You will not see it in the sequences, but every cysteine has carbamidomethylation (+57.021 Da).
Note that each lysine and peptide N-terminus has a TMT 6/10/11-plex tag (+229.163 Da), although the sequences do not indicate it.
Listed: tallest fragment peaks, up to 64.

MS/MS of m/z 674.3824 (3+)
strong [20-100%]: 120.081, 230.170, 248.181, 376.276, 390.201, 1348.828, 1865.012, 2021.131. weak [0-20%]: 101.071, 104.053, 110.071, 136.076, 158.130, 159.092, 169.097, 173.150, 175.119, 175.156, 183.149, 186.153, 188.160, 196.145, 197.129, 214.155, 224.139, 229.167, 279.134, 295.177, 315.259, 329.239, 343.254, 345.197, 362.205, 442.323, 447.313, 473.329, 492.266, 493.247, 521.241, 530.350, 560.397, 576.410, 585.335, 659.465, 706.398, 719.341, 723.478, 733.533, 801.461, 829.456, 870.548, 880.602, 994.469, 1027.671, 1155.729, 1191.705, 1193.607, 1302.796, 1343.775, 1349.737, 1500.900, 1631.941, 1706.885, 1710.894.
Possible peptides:
- CMPTFQFFKK (99%)
Modified residues: only the fixed ones
Monoisotopic mass: 2020.1247 Da
Error: +0.3 ppm
Explained intensity: 45%
Bond coverage: 8 of 9
Species: Homo sapiens
Observed mass: 2020.125 Da
Order taken from the database: P3-T4
Matched peaks: 101.07 is imm Q, 104.05 is imm M, 120.08 is imm F, 230.17 is intact tag, 362.21 is a(1), 376.28 is y(1), 390.20 is b(1), 493.25 is a(2), 521.24 is b(2), 719.34 is b(4), 733.53 is y(2), 880.60 is y(3), 994.47 is b(6), 1027.67 is y(4), 1155.73 is y(5), 1302.80 is y(6), 1500.90 is y(8), 1631.94 is y(9), 2021.13 is prec

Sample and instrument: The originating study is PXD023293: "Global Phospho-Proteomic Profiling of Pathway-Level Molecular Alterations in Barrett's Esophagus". This sample is of Homo sapiens origin. Sample details: material: esophageal biopsy; multiplexed: Barrett's esophagus, paired adjacent normal and non-Barrett's control biopsies. The protease used was trypsin. Acquired on Q Exactive HF-X. Fragment peaks have been charge-reduced to 1+ wherever their charge could be determined.